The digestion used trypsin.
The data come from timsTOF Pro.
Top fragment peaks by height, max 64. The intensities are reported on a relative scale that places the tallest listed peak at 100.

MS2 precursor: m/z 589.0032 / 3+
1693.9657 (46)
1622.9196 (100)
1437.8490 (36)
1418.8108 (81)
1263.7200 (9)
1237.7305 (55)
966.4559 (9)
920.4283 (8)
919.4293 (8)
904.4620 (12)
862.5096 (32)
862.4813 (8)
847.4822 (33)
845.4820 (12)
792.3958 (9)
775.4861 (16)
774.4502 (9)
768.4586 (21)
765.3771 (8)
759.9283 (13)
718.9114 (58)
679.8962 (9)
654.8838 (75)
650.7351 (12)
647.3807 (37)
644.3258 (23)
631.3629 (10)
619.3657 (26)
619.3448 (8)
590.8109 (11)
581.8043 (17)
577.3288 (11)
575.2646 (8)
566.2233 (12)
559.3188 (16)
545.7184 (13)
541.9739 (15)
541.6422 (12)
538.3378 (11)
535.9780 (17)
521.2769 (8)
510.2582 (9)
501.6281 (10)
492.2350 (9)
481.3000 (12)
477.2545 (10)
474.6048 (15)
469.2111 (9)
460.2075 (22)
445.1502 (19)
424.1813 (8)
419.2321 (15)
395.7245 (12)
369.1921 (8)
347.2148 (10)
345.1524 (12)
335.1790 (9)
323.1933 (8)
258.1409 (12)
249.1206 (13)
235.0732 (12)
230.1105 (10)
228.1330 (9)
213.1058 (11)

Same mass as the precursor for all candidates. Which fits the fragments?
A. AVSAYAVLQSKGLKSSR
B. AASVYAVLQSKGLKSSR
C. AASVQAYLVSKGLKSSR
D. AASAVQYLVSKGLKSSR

C, sequence AASVQAYLVSKGLKSSR. Series b and y, matched ions: 7 for A, 9 for B, 13 for C and 11 for D.

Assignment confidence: 99%
Marked peaks: 228.13 is int(VQ) | 230.11 is b_3 | 481.30 is y_9 2+ | 510.26 is b_6-H2O | 541.64 is y_15 3+ | 541.97 is y_15 3+ isotope | 619.37 is y_11 2+ | 647.38 is y_6 | 654.88 is y_12 2+ | 718.91 is y_13 2+ | 759.93 is y_14-NH3 2+ | 768.46 is y_14 2+ | 775.49 is y_7 | 845.48 is y_8-NH3 | 847.48 is y_16 2+ | 862.51 is y_8 | 1237.73 is y_11 | 1418.81 is y_13-H2O | 1622.92 is y_15 | 1693.97 is y_16